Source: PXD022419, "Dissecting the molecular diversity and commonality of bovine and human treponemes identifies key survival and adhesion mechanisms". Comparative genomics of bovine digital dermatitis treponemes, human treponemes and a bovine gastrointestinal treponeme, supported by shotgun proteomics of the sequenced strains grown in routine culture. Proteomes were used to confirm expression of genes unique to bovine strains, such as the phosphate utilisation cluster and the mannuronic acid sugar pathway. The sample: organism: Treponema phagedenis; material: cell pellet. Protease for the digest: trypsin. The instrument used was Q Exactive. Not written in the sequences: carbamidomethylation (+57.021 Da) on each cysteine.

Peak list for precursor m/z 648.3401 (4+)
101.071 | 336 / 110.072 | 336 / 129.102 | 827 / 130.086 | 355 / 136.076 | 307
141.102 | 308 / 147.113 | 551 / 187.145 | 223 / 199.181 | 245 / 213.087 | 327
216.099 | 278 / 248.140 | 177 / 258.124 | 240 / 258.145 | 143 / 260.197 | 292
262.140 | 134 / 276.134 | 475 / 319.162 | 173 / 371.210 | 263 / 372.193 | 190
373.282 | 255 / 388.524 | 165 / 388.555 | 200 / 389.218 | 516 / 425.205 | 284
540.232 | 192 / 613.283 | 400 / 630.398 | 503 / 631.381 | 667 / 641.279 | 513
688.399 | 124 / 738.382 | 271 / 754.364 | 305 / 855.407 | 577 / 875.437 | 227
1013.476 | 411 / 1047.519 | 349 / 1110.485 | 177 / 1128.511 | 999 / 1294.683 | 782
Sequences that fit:
1. KKENLTLQESQMITAHTQYAQK, probable, 90%
PTMs: none; Molecular formula: C111H184N32O37S; Theoretical neutral mass: 2589.3221 Da; Share of listed intensity explained: 27%
Labelled peaks:
  147.113 y(1)
  319.162 y(5)++
  738.382 y(6)
  875.437 y(7)
  1047.519 y(9)
  129.102 b(2)++
  130.086 y(1)-NH3
  258.145 y(2)-NH3
  101.071 immonium Q
  110.072 immonium H
  136.076 immonium Y